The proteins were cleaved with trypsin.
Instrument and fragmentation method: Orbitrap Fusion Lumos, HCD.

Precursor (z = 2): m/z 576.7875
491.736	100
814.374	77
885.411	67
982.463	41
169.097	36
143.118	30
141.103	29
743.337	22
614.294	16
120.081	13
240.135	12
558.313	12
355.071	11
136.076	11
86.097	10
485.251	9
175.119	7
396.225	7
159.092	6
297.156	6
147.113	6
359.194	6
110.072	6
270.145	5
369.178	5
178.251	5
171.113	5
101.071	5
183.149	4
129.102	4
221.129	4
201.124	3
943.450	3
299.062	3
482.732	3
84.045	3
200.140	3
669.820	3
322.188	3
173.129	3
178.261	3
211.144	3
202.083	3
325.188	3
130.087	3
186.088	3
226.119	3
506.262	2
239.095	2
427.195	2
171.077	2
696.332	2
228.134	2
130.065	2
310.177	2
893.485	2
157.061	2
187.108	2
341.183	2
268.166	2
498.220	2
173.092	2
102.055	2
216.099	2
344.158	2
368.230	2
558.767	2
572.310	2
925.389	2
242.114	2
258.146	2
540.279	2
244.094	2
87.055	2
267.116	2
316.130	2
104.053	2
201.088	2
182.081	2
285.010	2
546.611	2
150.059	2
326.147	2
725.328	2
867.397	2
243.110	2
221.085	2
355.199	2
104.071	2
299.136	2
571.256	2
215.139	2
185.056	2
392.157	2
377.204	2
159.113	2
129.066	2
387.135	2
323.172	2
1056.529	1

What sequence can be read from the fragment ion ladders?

The precursor, m/z 576.7875 with charge state 2+, has neutral mass 1151.560 Da.

From a start of water plus a proton (19.018), the y ions read from the C-terminal end:
y1 175.119: +156.101 = R
y2 322.188: +147.069 = F
y3 485.251: +163.063 = Y
y4 614.294: +129.043 = E
y5 743.337: +129.043 = E
y6 814.374: +71.037 = A
y7 885.411: +71.037 = A
y8 982.463: +97.052 = P
Beyond the last y ion, up to the whole peptide (MH+): 170.10 = a gap that could be A + V, or G + L/I

Take a proton (1.007) as the start and read the b series from the N-terminus:
b2 171.113: +170.106 = a gap that could be A + V, or G + L/I
b3 268.166: +97.053 = P

These steps get as far as <gap 170.106>PAAEEYFR, leaving the gaps open.

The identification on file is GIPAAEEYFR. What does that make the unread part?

GI weighs 170.106, for the gap of 170.106.
Whole peptide: calculated 1151.561 Da, measured 1151.560.

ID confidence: 99%
Marked peaks:
175.119	y1
322.188	y2
485.251	y3
614.294	y4
743.337	y5
814.374	y6
885.411	y7
982.463	y8
491.736	y8 2+
171.113	b2
268.166	b3
725.328	y5-H2O
867.397	y7-H2O
482.732	y8-H2O 2+
143.118	a2
141.103	int. PA-CO
169.097	int. PA
173.092	int. AE-CO
183.149	int. IP-CO
201.088	int. AE
211.144	int. IP
240.135	int. PAA
369.178	int. PAAE
498.220	int. PAAEE
84.045	E-H2O immonium
86.097	L/I immonium
102.055	E immonium
120.081	F immonium
136.076	Y immonium